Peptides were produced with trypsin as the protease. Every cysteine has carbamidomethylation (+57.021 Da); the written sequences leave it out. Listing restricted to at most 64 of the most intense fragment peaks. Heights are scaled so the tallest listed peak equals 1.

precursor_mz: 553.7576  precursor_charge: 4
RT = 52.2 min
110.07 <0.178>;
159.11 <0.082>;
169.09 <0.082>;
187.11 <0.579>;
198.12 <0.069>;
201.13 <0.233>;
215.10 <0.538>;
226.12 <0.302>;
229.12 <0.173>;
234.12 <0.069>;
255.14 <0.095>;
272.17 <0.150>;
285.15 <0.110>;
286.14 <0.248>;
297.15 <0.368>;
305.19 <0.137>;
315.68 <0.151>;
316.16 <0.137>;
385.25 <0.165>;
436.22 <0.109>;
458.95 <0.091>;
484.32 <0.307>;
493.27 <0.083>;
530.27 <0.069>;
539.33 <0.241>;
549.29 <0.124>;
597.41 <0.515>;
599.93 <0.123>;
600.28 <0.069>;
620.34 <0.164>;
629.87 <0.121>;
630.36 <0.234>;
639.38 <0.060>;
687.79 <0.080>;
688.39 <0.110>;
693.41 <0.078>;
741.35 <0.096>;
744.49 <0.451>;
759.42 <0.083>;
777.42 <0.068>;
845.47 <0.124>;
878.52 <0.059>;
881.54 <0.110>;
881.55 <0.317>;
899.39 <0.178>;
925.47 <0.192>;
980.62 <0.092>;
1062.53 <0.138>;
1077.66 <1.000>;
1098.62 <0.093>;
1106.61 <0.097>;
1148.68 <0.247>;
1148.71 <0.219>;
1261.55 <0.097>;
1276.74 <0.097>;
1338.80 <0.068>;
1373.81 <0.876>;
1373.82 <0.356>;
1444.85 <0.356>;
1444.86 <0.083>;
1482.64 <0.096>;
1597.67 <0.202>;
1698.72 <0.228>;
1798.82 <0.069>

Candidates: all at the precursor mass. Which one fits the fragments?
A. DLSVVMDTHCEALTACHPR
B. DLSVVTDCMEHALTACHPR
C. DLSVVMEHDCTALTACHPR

Answer: B
The b and y ion matches total 8 for A, 10 for B and 8 for C.

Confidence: 90%
Assignments: y2 = 272.17; y6 = 741.35; y8 = 925.47; y9 = 1062.53; y12 = 1482.64; y13 = 1597.67; y14 = 1698.72; y15 2+ = 899.39; y15 3+ = 599.93; b2 = 229.12; y2-NH3 = 255.14; a2 = 201.13; imm. H = 110.07